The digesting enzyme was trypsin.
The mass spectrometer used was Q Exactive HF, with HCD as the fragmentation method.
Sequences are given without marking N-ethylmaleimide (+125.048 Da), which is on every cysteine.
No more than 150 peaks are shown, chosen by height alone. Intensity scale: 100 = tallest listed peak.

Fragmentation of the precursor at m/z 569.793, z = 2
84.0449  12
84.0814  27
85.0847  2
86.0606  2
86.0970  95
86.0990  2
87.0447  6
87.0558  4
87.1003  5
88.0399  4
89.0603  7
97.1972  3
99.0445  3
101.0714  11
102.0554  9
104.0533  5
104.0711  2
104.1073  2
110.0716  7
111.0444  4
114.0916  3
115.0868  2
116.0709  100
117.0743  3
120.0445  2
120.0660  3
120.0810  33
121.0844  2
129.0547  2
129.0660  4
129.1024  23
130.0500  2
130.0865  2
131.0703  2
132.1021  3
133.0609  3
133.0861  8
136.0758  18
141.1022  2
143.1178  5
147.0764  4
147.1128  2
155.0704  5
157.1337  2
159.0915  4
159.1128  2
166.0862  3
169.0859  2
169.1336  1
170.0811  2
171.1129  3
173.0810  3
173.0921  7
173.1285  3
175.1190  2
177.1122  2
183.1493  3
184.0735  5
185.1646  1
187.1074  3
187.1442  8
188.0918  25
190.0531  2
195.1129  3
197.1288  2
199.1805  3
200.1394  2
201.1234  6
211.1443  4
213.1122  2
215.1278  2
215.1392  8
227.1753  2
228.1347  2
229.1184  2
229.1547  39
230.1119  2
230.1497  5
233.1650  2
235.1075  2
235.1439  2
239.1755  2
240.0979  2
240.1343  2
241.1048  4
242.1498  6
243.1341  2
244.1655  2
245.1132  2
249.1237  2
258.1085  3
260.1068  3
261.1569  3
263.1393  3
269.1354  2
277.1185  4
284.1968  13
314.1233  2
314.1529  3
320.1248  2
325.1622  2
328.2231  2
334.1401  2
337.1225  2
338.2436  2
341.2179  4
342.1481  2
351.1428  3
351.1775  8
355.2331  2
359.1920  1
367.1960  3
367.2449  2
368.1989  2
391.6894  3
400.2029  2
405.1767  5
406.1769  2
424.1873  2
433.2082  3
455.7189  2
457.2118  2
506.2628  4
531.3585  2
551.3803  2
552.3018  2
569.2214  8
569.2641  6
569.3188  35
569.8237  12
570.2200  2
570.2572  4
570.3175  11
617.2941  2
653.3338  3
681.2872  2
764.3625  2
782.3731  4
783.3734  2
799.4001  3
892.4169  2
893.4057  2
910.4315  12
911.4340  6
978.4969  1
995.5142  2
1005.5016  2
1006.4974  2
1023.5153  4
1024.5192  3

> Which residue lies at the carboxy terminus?
It is proline (P).

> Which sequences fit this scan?
TKEFFEQLP
Match confidence: very high, 98%

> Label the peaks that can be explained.
116.0709: y1, 229.1547: y2, 230.1497: b2, 359.1920: b3, 506.2628: b4, 653.3338: b5, 782.3731: b6, 391.6894: b6(2+), 910.4315: b7, 455.7189: b7(2+), 1023.5153: b8, 211.1443: y2-H2O, 764.3625: b6-H2O, 892.4169: b7-H2O, 893.4057: b7-NH3, 1005.5016: b8-H2O, 1006.4974: b8-NH3, 995.5142: a8, 230.1119: int EQ-CO, 240.0979: int EQ-H2O, 242.1498: int QL, 249.1237: int EF-CO, 258.1085: int EQ, 277.1185: int EF, 405.1767: int FEQ, 406.1769: int EFF-H2O, 424.1873: int EFF, 84.0449: imm(E-H2O), 84.0814: imm(K-NH3), 86.0970: imm(L/I), 101.0714: imm(Q), 102.0554: imm(E), 120.0810: imm(F), 85.0847: imm(K-NH3) 13C, 117.0743: y1 13C, 121.0844: imm(F) 13C, 783.3734: b6 13C, 911.4340: b7 13C, 1024.5192: b8 13C

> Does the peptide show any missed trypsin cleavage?
1 found, after K2.

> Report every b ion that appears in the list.
b2, b3, b4, b5, b6, b7 and b8.

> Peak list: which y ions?
y1 and y2.

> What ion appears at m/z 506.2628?
m/z: 506.2628 | Ion: b4 | Description: the first 4 residues (TKEF), charge 1+